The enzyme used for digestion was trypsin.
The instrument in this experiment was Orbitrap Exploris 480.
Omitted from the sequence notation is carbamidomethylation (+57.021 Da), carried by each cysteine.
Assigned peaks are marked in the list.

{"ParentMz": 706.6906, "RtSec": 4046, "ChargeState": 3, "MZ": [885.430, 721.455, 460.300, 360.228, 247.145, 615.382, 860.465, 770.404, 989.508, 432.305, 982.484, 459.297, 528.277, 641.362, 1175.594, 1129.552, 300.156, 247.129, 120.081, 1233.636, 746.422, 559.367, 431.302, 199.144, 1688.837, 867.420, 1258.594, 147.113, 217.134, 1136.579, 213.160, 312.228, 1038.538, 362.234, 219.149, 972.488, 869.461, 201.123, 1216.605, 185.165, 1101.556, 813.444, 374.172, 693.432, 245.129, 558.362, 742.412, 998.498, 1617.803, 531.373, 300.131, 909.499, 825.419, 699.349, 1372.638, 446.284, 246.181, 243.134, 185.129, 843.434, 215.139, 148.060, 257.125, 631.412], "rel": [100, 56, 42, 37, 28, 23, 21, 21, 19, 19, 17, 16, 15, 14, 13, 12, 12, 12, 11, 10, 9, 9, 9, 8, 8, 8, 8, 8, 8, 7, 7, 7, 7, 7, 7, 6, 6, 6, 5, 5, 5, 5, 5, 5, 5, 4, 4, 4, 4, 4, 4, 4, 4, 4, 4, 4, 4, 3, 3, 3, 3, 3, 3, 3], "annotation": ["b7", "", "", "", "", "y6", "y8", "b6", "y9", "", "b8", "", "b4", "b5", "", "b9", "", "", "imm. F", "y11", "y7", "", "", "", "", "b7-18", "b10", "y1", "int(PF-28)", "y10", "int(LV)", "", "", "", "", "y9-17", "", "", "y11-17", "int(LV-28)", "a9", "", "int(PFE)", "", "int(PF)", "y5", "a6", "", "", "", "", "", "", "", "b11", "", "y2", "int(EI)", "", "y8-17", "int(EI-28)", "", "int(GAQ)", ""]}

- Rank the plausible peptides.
  REIELEDPFENMGAQLVK
Confidence: near certain
Runners-up: none close

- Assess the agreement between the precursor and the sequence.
  Expected m/z 706.6894; deviation +1.7 ppm.